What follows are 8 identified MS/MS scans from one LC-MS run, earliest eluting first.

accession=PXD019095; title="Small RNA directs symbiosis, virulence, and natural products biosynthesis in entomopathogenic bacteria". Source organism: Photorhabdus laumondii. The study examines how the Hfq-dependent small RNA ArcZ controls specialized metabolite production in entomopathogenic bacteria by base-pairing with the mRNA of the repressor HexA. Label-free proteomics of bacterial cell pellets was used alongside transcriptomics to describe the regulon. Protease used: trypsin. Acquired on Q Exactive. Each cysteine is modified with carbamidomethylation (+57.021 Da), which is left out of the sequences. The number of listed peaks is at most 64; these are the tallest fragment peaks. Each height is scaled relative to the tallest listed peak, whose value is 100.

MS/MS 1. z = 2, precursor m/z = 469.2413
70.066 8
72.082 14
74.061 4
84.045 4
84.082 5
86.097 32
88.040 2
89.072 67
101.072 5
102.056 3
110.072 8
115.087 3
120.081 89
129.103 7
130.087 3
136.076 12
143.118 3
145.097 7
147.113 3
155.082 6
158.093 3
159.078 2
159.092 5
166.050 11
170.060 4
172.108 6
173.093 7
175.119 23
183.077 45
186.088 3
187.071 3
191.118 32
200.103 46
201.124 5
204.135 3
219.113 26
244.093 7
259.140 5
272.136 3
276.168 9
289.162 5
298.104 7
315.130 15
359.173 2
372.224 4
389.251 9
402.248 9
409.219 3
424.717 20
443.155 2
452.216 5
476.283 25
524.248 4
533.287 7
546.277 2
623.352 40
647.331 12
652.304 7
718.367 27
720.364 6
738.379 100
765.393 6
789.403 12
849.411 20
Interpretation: AQDFSLTR (confident, 99%)
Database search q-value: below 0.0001; Protein: PAS domain-containing protein (GPY51_04675, A0A6L9JGI8); Measured neutral mass: 936.468 Da
What each peak is:
70.066 8 unknown
72.082 14 unknown
74.061 4 immonium T
84.045 4 immonium Q-NH3
84.082 5 unknown
86.097 32 immonium L/I
88.040 2 immonium D
89.072 67 unknown
101.072 5 immonium Q
102.056 3 unknown
110.072 8 unknown
115.087 3 unknown
120.081 89 immonium F
129.103 7 unknown
130.087 3 unknown
136.076 12 unknown
143.118 3 unknown
145.097 7 unknown
147.113 3 unknown
155.082 6 unknown
158.093 3 y1-NH3
159.078 2 unknown
159.092 5 unknown
166.050 11 unknown
170.060 4 unknown
172.108 6 a2
173.093 7 unknown
175.119 23 y1
183.077 45 b2-NH3
186.088 3 unknown
187.071 3 unknown
191.118 32 unknown
200.103 46 b2
201.124 5 SL internal
204.135 3 unknown
219.113 26 unknown
244.093 7 QD internal
259.140 5 y2-NH3
272.136 3 unknown
276.168 9 y2
289.162 5 unknown
298.104 7 b3-NH3
315.130 15 b3
359.173 2 unknown
372.224 4 y3-NH3
389.251 9 y3
402.248 9 unknown
409.219 3 unknown
424.717 20 y7-H2O++
443.155 2 unknown
452.216 5 unknown
476.283 25 y4
524.248 4 unknown
533.287 7 unknown
546.277 2 unknown
623.352 40 y5
647.331 12 unknown
652.304 7 unknown
718.367 27 unknown
720.364 6 y6-H2O
738.379 100 y6
765.393 6 unknown
789.403 12 unknown
849.411 20 y7-NH3

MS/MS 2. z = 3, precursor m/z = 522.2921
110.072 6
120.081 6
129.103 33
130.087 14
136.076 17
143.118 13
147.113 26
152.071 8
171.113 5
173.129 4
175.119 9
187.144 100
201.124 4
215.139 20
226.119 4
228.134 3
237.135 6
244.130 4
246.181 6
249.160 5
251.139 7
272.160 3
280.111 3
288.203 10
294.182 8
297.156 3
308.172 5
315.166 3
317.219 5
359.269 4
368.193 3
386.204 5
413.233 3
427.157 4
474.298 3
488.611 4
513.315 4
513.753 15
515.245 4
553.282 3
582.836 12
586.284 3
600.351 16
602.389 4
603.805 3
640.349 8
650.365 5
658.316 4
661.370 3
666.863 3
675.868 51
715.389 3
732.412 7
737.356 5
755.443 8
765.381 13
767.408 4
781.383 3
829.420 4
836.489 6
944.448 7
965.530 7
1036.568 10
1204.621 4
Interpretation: TLADKAEAYKDIVK (confident, 99%)
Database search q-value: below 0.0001; Protein: Fumarate hydratase class II (fumC, Q7N4H8); Measured neutral mass: 1563.854 Da
What each peak is:
110.072 6 unknown
120.081 6 unknown
129.103 33 y1-H2O
130.087 14 y1-NH3
136.076 17 immonium Y
143.118 13 unknown
147.113 26 y1
152.071 8 unknown
171.113 5 unknown
173.129 4 unknown
175.119 9 unknown
187.144 100 a2
201.124 4 unknown
215.139 20 b2
226.119 4 unknown
228.134 3 unknown
237.135 6 unknown
244.130 4 DK internal
246.181 6 y2
249.160 5 unknown
251.139 7 unknown
272.160 3 unknown
280.111 3 unknown
288.203 10 unknown
294.182 8 unknown
297.156 3 unknown
308.172 5 unknown
315.166 3 ADK internal
317.219 5 unknown
359.269 4 y3
368.193 3 unknown
386.204 5 ADKA internal
413.233 3 unknown
427.157 4 unknown
474.298 3 y4
488.611 4 y13+++
513.315 4 unknown
513.753 15 unknown
515.245 4 unknown
553.282 3 unknown
582.836 12 y10++
586.284 3 unknown
600.351 16 unknown
602.389 4 y5
603.805 3 b11++
640.349 8 y11++
650.365 5 unknown
658.316 4 unknown
661.370 3 unknown
666.863 3 y12-H2O++
675.868 51 y12++
715.389 3 unknown
732.412 7 y13++
737.356 5 unknown
755.443 8 unknown
765.381 13 unknown
767.408 4 unknown
781.383 3 unknown
829.420 4 unknown
836.489 6 y7
944.448 7 unknown
965.530 7 y8
1036.568 10 y9
1204.621 4 unknown

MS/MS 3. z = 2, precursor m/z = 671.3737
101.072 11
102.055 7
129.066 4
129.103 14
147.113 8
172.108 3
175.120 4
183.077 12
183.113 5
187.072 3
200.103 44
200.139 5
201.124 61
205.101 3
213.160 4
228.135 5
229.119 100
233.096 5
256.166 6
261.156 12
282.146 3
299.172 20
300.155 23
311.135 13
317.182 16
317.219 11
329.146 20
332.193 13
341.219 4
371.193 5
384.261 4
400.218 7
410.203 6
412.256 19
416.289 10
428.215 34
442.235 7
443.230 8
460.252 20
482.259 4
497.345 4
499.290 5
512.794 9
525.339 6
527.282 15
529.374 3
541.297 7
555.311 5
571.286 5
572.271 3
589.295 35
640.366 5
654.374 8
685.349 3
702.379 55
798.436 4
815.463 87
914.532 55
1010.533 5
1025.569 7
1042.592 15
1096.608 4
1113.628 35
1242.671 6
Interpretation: VEAQVIIEQANK (confident, 99%)
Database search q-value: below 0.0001; Protein: ATP synthase subunit b (atpF, Q7NA90); Measured neutral mass: 1340.733 Da
What each peak is:
101.072 11 immonium Q
102.055 7 immonium E
129.066 4 unknown
129.103 14 y1-H2O
147.113 8 y1
172.108 3 AQ-CO internal
175.120 4 unknown
183.077 12 unknown
183.113 5 unknown
187.072 3 unknown
200.103 44 AQ internal
200.139 5 QV-CO internal
201.124 61 a2
205.101 3 unknown
213.160 4 VI internal
228.135 5 QV internal
229.119 100 b2
233.096 5 unknown
256.166 6 unknown
261.156 12 y2
282.146 3 b3-H2O
299.172 20 AQV internal
300.155 23 b3
311.135 13 EAQ-H2O internal
317.182 16 unknown
317.219 11 unknown
329.146 20 EAQ internal
332.193 13 y3
341.219 4 QVI internal
371.193 5 IEQ internal
384.261 4 unknown
400.218 7 a4
410.203 6 b4-H2O
412.256 19 AQVI internal
416.289 10 unknown
428.215 34 b4
442.235 7 y4-H2O
443.230 8 y4-NH3
460.252 20 y4
482.259 4 unknown
497.345 4 unknown
499.290 5 a5
512.794 9 y9-H2O++
525.339 6 unknown
527.282 15 b5
529.374 3 unknown
541.297 7 unknown
555.311 5 unknown
571.286 5 y5-H2O
572.271 3 y5-NH3
589.295 35 y5
640.366 5 b6
654.374 8 unknown
685.349 3 y6-NH3
702.379 55 y6
798.436 4 y7-NH3
815.463 87 y7
914.532 55 y8
1010.533 5 unknown
1025.569 7 y9-NH3
1042.592 15 y9
1096.608 4 y10-NH3
1113.628 35 y10
1242.671 6 y11

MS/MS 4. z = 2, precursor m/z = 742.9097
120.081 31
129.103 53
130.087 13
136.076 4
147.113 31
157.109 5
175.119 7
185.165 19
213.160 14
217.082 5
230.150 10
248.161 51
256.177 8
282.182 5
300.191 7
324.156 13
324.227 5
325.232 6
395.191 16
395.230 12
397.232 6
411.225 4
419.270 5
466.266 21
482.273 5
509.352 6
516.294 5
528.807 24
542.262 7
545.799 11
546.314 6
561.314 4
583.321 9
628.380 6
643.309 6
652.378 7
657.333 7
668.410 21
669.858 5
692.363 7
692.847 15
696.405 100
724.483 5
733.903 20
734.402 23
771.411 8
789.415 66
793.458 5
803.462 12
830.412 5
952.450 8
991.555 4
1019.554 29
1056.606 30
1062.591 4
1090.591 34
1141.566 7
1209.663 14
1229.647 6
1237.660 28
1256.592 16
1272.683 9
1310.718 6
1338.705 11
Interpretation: RVPETIPPEAFTK (confident, 99%)
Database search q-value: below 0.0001; Protein: NAD(P)H dehydrogenase (quinone) (plu1964, Q7N5I5); Measured neutral mass: 1483.805 Da
What each peak is:
120.081 31 immonium F
129.103 53 y1-H2O
130.087 13 y1-NH3
136.076 4 unknown
147.113 31 y1
157.109 5 unknown
175.119 7 unknown
185.165 19 unknown
213.160 14 unknown
217.082 5 unknown
230.150 10 y2-H2O
248.161 51 y2
256.177 8 b2
282.182 5 unknown
300.191 7 unknown
324.156 13 PPE internal
324.227 5 unknown
325.232 6 a3
395.191 16 PPEA internal
395.230 12 y3
397.232 6 b7++
411.225 4 unknown
419.270 5 unknown
466.266 21 y4
482.273 5 b4
509.352 6 unknown
516.294 5 unknown
528.807 24 unknown
542.262 7 PPEAF internal
545.799 11 b10++
546.314 6 unknown
561.314 4 unknown
583.321 9 b5
628.380 6 unknown
643.309 6 PPEAFT internal
652.378 7 unknown
657.333 7 unknown
668.410 21 a6
669.858 5 b12++
692.363 7 y6
692.847 15 unknown
696.405 100 b6
724.483 5 unknown
733.903 20 prec-H2O++
734.402 23 prec-NH3++
771.411 8 y7-H2O
789.415 66 y7
793.458 5 b7
803.462 12 unknown
830.412 5 unknown
952.450 8 unknown
991.555 4 a9
1019.554 29 b9
1056.606 30 unknown
1062.591 4 a10
1090.591 34 b10
1141.566 7 unknown
1209.663 14 a11
1229.647 6 y11
1237.660 28 b11
1256.592 16 unknown
1272.683 9 unknown
1310.718 6 a12
1338.705 11 b12

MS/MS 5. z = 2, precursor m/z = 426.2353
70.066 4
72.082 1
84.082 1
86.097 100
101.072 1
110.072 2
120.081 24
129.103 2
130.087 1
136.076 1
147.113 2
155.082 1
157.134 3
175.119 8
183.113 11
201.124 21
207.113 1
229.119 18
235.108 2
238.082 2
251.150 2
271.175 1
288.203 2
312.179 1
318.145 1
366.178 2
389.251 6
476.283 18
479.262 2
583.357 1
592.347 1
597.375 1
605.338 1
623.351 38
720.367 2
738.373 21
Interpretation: LDFSTLR (confident, 99%)
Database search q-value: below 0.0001; Protein: Long-chain-fatty-acid--CoA ligase (fadD, A0A6L9JQ03); Measured neutral mass: 850.456 Da
What each peak is:
70.066 4 unknown
72.082 1 unknown
84.082 1 unknown
86.097 100 immonium L/I
101.072 1 unknown
110.072 2 unknown
120.081 24 immonium F
129.103 2 unknown
130.087 1 unknown
136.076 1 unknown
147.113 2 unknown
155.082 1 unknown
157.134 3 unknown
175.119 8 y1
183.113 11 unknown
201.124 21 a2
207.113 1 FS-CO internal
229.119 18 b2
235.108 2 FS internal
238.082 2 unknown
251.150 2 unknown
271.175 1 y2-NH3
288.203 2 y2
312.179 1 y5++
318.145 1 unknown
366.178 2 unknown
389.251 6 y3
476.283 18 y4
479.262 2 unknown
583.357 1 unknown
592.347 1 unknown
597.375 1 unknown
605.338 1 y5-H2O
623.351 38 y5
720.367 2 y6-H2O
738.373 21 y6

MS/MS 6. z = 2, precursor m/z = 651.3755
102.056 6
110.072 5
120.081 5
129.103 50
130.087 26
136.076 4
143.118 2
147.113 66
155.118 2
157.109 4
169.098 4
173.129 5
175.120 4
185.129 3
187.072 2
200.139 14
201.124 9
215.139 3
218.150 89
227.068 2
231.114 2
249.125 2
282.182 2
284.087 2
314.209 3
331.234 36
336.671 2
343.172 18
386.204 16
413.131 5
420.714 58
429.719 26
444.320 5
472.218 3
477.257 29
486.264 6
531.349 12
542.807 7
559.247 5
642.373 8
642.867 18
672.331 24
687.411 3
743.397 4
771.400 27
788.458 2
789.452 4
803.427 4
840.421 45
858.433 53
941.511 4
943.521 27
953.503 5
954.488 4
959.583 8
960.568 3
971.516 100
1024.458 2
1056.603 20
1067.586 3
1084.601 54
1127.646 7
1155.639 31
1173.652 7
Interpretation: RADESLVSIIAK (confident, 99%)
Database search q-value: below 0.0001; Protein: PspA/IM30 family protein (GPY51_15470, A0A6L9JN24); Measured neutral mass: 1300.736 Da
What each peak is:
102.056 6 immonium E
110.072 5 unknown
120.081 5 unknown
129.103 50 y1-H2O
130.087 26 y1-NH3
136.076 4 unknown
143.118 2 unknown
147.113 66 y1
155.118 2 unknown
157.109 4 unknown
169.098 4 unknown
173.129 5 unknown
175.120 4 unknown
185.129 3 IA internal
187.072 2 AD internal
200.139 14 y2-H2O
201.124 9 y2-NH3
215.139 3 unknown
218.150 89 y2
227.068 2 unknown
231.114 2 unknown
249.125 2 unknown
282.182 2 unknown
284.087 2 unknown
314.209 3 y3-NH3
331.234 36 y3
336.671 2 b6++
343.172 18 b3
386.204 16 b7++
413.131 5 unknown
420.714 58 b8-H2O++
429.719 26 b8++
444.320 5 y4
472.218 3 b4
477.257 29 b9-H2O++
486.264 6 b9++
531.349 12 y5
542.807 7 b10++
559.247 5 b5
642.373 8 prec-H2O++
642.867 18 prec-NH3++
672.331 24 b6
687.411 3 unknown
743.397 4 a7
771.400 27 b7
788.458 2 unknown
789.452 4 unknown
803.427 4 unknown
840.421 45 b8-H2O
858.433 53 b8
941.511 4 unknown
943.521 27 a9
953.503 5 b9-H2O
954.488 4 b9-NH3
959.583 8 y9
960.568 3 unknown
971.516 100 b9
1024.458 2 unknown
1056.603 20 y10-H2O
1067.586 3 unknown
1084.601 54 b10
1127.646 7 a11
1155.639 31 b11
1173.652 7 unknown

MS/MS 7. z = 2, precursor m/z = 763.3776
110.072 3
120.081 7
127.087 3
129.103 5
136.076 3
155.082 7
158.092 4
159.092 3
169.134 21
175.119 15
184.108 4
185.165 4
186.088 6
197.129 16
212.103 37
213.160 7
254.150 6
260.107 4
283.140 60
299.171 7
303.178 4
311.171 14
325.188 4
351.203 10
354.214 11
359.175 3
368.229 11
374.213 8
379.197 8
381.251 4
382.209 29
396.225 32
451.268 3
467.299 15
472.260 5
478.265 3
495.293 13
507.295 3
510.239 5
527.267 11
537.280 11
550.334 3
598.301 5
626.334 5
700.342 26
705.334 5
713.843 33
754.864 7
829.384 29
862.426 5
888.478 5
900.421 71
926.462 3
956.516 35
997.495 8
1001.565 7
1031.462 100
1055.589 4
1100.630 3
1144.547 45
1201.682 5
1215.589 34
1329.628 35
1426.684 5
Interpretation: VPNALMAEYYAQR (confident, 99%)
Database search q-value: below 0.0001; Protein: Alkene reductase (GPY51_04520, A0A6L9JKG0); Measured neutral mass: 1524.741 Da
What each peak is:
110.072 3 unknown
120.081 7 unknown
127.087 3 unknown
129.103 5 unknown
136.076 3 immonium Y
155.082 7 unknown
158.092 4 y1-NH3
159.092 3 unknown
169.134 21 a2
175.119 15 y1
184.108 4 PN-CO internal
185.165 4 unknown
186.088 6 NA internal
197.129 16 b2
212.103 37 PN internal
213.160 7 unknown
254.150 6 unknown
260.107 4 unknown
283.140 60 PNA internal
299.171 7 NAL internal
303.178 4 y2
311.171 14 b3
325.188 4 unknown
351.203 10 unknown
354.214 11 a4
359.175 3 unknown
368.229 11 unknown
374.213 8 y3
379.197 8 unknown
381.251 4 unknown
382.209 29 b4
396.225 32 PNAL internal
451.268 3 unknown
467.299 15 a5
472.260 5 unknown
478.265 3 b5-NH3
495.293 13 b5
507.295 3 unknown
510.239 5 unknown
527.267 11 PNALM internal
537.280 11 y4
550.334 3 unknown
598.301 5 PNALMA internal
626.334 5 b6
700.342 26 y5
705.334 5 y12-NH3++
713.843 33 y12++
754.864 7 prec-NH3++
829.384 29 y6
862.426 5 unknown
888.478 5 unknown
900.421 71 y7
926.462 3 unknown
956.516 35 unknown
997.495 8 unknown
1001.565 7 unknown
1031.462 100 y8
1055.589 4 unknown
1100.630 3 unknown
1144.547 45 y9
1201.682 5 unknown
1215.589 34 y10
1329.628 35 y11
1426.684 5 y12

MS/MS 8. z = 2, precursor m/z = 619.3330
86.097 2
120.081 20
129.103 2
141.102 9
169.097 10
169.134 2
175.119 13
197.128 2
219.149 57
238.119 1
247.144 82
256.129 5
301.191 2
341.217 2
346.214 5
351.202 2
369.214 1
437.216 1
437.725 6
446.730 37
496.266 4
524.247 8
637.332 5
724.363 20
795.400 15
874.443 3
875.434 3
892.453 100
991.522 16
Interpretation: FVVPASISFDR (confident, 99%)
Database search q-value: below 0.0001; Protein: Plasmid pRiA4b ORF-3 family protein (GPY51_19685, A0A6L9JT62); Measured neutral mass: 1236.651 Da
What each peak is:
86.097 2 immonium L/I
120.081 20 immonium F
129.103 2 unknown
141.102 9 PA-CO internal
169.097 10 PA internal
169.134 2 VP-CO internal
175.119 13 y1
197.128 2 VP internal
219.149 57 a2
238.119 1 PAS-H2O internal
247.144 82 b2
256.129 5 PAS internal
301.191 2 unknown
341.217 2 unknown
346.214 5 b3
351.202 2 unknown
369.214 1 PASI internal
437.216 1 y3
437.725 6 y8-H2O++
446.730 37 y8++
496.266 4 y9++
524.247 8 y4
637.332 5 y5
724.363 20 y6
795.400 15 y7
874.443 3 y8-H2O
875.434 3 y8-NH3
892.453 100 y8
991.522 16 y9